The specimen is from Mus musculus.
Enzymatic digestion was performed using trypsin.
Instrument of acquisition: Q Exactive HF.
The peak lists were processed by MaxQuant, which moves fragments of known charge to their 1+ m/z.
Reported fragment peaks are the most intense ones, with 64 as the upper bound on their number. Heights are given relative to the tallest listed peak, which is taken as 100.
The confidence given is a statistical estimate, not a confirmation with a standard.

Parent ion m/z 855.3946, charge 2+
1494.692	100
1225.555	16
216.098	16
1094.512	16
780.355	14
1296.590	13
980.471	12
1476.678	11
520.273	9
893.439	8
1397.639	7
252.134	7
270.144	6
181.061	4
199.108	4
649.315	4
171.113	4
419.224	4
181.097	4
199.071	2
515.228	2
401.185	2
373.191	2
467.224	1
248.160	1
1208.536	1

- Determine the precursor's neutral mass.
  By the relation M = (m/z − 1.00728) × 2, M is 1708.775 Da.

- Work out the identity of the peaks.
  m/z 1494.692: y14
m/z 1225.555: y11
m/z 216.098: b2
m/z 1094.512: y10
m/z 780.355: y7
m/z 1296.590: y12
m/z 980.471: y9
m/z 1476.678: y14-H2O
m/z 520.273: y5
m/z 893.439: y8
m/z 1397.639: y13
m/z 252.134: int(PTA-H2O)
m/z 270.144: int(PTA)
m/z 199.108: int(PT)
m/z 649.315: y6
m/z 171.113: int(PT-CO)
m/z 419.224: y4
m/z 181.097: int(PT-H2O)
m/z 199.071: b2-NH3
m/z 515.228: int(PTAMN)
m/z 401.185: int(PTAM)
m/z 467.224: b5-H2O
m/z 248.160: y2
m/z 1208.536: y11-NH3

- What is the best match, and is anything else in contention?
  SQPTAMNSIMETGNTK
Reliability: 0.99

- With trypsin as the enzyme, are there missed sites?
  None present.

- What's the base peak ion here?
  Peak at m/z 1494.692, assigned y14: the last 14 residues (PTAMNSIMETGNTK), charge 1+.